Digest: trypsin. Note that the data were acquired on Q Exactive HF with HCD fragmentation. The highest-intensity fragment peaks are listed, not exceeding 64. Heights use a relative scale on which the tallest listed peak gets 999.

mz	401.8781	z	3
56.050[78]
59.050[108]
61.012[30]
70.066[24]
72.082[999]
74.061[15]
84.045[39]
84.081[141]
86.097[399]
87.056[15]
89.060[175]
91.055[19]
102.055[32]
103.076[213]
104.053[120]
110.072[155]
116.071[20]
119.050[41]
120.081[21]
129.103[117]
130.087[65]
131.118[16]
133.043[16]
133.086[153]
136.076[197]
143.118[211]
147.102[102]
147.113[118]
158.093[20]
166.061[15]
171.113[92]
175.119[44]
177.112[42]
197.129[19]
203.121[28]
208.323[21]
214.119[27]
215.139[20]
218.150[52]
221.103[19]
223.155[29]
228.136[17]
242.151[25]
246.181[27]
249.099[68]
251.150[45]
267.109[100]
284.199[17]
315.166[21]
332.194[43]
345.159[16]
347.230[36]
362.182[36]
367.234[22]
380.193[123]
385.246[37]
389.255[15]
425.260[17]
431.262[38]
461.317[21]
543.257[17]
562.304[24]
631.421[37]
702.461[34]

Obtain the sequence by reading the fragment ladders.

With a charge of 3+, the precursor at m/z 401.8781 amounts to 1202.612 Da as a neutral molecule.

y-ion series, C-terminus onward, starting at 19.018 (water plus a proton):
y1 147.113: +128.095 = K
y2 218.150: +71.037 = A
y3 332.194: +114.044 = N
y4 431.262: +99.068 = V
y5 562.304: +131.042 = M
Last y -> MH+ (whole peptide): 641.32 = an open gap

Reading from the N-terminal end, the b series starts at a proton (1.007):
b2 267.109: +266.102 = possibly E + H
b3 380.193: +113.084 = L/I
b4 543.257: +163.064 = Y

From b 543.257, y 562.304 and the neutral mass: 99.07 = V

Combined: (266.102 Da)LYVMVNAK. These steps give only the mass of each gap. L stands for leucine or isoleucine, which have the same mass.

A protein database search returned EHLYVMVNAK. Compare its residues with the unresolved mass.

- EH: calculated 266.102, observed 266.102
Its calculated mass is 1202.612 Da, and the precursor gives 1202.612.

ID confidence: 99%
What each peak is: {"147.113": "y1", "74.061": "y1++", "218.150": "y2", "332.194": "y3", "431.262": "y4", "562.304": "y5", "267.109": "b2", "380.193": "b3", "543.257": "b4", "129.103": "y1-H2O", "130.087": "y1-NH3", "315.166": "y3-NH3", "249.099": "b2-H2O", "362.182": "b3-H2O", "102.055": "a1", "214.119": "VN internal", "223.155": "HL-CO internal", "251.150": "HL internal", "345.159": "MVN internal", "72.082": "imm. V", "84.045": "imm. E-H2O", "84.081": "imm. K-NH3", "86.097": "imm. L/I", "87.056": "imm. N", "104.053": "imm. M", "110.072": "imm. H", "136.076": "imm. Y"}